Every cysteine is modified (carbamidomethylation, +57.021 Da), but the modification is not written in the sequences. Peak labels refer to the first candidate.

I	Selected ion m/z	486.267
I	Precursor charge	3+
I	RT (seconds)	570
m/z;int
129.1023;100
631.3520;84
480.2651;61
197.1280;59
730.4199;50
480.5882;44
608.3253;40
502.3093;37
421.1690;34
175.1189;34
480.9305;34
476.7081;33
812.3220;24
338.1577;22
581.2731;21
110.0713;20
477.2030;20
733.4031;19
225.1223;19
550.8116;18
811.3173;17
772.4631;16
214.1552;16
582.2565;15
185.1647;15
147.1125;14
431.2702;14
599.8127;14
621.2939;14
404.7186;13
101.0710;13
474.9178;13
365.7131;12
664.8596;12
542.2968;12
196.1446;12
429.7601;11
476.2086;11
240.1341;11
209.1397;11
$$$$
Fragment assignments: y1 +R = 175.1189 | y3 +QK = 431.2702 | y4 +A = 502.3093 | y5 +E = 631.3520 | y6 +V = 730.4199 | y6(2+) = 365.7131 | y7(2+) +K = 429.7601 | y9(2+) +NQ = 550.8116 | y10(2+) +D = 608.3253 | y9-NH3(2+) = 542.2968 | y10-NH3(2+) = 599.8127 | b2-NH3 = 225.1223 | b5-H2O = 581.2731 | b5-NH3 = 582.2565 | b7-H2O(2+) = 404.7186 | a1 = 101.0710 | a2 = 214.1552 | p-H2O(3+) = 480.2651 | p-NH3(3+) = 480.5882
Plausible peptides: {"QLDNQKVEAQKR": "99%"}
Modified residues: none; Calculated mass: 1455.7794 Da; Intensity explained: 51%; Backbone bonds with an ion: 8 of 11; Protein match: Epidermal growth factor receptor substrate 15-like 1 (A0A7M7Q5C0)

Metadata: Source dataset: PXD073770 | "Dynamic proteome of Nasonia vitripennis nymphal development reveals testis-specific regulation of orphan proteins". Origin (species): Nasonia vitripennis. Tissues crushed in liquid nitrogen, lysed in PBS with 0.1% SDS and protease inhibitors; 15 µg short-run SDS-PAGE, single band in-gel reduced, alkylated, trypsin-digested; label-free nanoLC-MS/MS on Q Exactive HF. Proteolytic enzyme: trypsin. Spectrometer: Q Exactive HF.